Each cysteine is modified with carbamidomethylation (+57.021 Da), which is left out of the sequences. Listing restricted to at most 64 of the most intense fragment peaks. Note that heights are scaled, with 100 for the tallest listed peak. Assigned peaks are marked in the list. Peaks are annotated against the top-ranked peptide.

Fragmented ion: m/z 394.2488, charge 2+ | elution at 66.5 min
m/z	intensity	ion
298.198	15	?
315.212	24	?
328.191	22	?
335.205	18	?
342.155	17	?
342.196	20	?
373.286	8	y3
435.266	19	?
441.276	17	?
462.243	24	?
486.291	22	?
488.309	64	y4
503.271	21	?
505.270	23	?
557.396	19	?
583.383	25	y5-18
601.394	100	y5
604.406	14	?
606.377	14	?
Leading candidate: SVLDIIK
Confidence: 50%
Also possible: SVLDLIK, probability 50%
Measured neutral mass: 786.483 Da

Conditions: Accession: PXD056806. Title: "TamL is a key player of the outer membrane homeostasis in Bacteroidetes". The biological material was derived from Flavobacterium johnsoniae. Experimental condition: medium: CYE medium. The protease here was trypsin. Mass spectrometer: timsTOF Pro.